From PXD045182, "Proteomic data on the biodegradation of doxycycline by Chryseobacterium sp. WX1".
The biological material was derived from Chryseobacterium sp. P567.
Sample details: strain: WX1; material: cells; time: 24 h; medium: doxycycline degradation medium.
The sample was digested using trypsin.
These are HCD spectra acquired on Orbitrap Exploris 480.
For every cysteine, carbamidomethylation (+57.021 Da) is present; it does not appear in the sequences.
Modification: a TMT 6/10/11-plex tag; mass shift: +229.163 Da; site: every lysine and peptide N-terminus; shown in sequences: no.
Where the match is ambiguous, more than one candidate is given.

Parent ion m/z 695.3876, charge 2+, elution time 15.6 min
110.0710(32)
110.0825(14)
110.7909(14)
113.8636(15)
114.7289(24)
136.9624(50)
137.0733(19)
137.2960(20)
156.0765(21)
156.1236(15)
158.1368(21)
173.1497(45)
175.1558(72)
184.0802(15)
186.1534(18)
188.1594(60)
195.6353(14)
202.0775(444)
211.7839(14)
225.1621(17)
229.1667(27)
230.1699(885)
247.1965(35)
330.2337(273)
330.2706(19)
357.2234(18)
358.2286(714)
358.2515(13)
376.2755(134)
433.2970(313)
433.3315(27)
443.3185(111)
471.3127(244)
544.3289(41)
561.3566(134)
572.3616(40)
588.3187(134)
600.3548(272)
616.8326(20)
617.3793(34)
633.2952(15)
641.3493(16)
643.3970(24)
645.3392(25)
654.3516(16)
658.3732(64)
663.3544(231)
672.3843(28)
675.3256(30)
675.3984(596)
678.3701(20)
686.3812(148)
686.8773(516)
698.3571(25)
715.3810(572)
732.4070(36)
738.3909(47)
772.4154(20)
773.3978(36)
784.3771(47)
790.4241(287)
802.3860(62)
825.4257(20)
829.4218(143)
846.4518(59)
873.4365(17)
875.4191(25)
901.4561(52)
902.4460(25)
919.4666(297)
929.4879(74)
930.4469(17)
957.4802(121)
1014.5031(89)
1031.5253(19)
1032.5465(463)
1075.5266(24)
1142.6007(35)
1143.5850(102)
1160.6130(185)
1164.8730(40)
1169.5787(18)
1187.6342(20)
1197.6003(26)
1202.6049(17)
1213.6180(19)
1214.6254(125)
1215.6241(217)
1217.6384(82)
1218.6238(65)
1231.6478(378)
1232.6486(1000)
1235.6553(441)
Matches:
#1 QIEDNQGK, probability 0.99
Mass error: -4.2 ppm
Explained intensity: 58%
Peak annotations: 376.2755 (y1), 433.2970 (y2), 561.3566 (y3), 675.3984 (y4), 790.4241 (y5), 919.4666 (y6), 1032.5465 (y7), 358.2286 (b1), 471.3127 (b2), 600.3548 (b3), 715.3810 (b4), 829.4218 (b5), 957.4802 (b6), 1014.5031 (b7), 544.3289 (y3-NH3), 658.3732 (y4-NH3), 772.4154 (y5-H2O), 773.3978 (y5-NH3), 901.4561 (y6-H2O), 902.4460 (y6-NH3), 698.3571 (b4-NH3), 330.2337 (a1), 443.3185 (a2), 572.3616 (a3), 929.4879 (a6), 686.3812 (p-H2O 2+), 686.8773 (p-NH3 2+), 230.1699 (tag ion)